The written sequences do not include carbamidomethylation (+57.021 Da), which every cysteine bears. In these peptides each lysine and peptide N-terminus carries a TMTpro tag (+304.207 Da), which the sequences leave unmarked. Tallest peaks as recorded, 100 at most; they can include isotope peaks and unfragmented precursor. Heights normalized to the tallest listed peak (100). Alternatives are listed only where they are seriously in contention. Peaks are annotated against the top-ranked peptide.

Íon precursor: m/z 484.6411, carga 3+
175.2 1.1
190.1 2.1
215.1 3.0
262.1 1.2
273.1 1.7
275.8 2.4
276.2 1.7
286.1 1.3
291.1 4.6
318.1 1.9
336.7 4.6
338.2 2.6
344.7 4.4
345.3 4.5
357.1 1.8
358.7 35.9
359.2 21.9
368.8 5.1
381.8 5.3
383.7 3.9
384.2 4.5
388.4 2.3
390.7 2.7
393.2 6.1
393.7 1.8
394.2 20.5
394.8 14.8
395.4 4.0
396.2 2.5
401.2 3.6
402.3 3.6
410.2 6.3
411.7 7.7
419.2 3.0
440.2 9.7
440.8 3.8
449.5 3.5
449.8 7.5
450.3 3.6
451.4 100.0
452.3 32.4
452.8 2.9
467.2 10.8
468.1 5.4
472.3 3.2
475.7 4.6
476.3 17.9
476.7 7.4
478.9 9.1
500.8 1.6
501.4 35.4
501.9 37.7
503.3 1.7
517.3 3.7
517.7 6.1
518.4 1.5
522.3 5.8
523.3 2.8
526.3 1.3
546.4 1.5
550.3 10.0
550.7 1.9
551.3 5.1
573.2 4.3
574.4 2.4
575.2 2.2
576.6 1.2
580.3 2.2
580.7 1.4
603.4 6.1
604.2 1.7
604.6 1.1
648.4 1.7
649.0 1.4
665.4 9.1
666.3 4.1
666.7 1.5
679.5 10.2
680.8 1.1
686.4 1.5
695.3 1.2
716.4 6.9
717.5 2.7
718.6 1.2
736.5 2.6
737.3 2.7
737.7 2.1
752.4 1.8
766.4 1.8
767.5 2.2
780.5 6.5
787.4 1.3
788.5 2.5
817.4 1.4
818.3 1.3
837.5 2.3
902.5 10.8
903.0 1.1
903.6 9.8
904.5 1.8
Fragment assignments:
451.4: y1
550.3: y2
665.4: y3
736.5: y4
368.8: y4++
603.4: b3
716.4: b4
358.7: b4++
394.2: b5++
902.5: b6
501.4: b7++
478.9: parent-H2O+++
452.3: y1 13C
604.2: b3 13C
666.3: y3 13C
717.5: b4 13C
Candidates, best first: {"LQGIADVK": 0.99}
Precursor mass error: +0.7 ppm
Intensity explained: 45%
Cleavages seen: 5 of 7
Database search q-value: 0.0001
Neutral mass: 1450.901 Da
Order not shown by the fragments: L1-G3

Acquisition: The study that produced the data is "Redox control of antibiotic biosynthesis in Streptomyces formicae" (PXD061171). Taxon: Streptomyces formicae. Experimental condition: material: whole-cell biomass; medium: SFM agar; time: 5 days growth. Proteolysis: trypsin. Precursors were fragmented using CID; instrument: Orbitrap Eclipse. Low-resolution MS/MS; allow 0.5 m/z on fragment masses.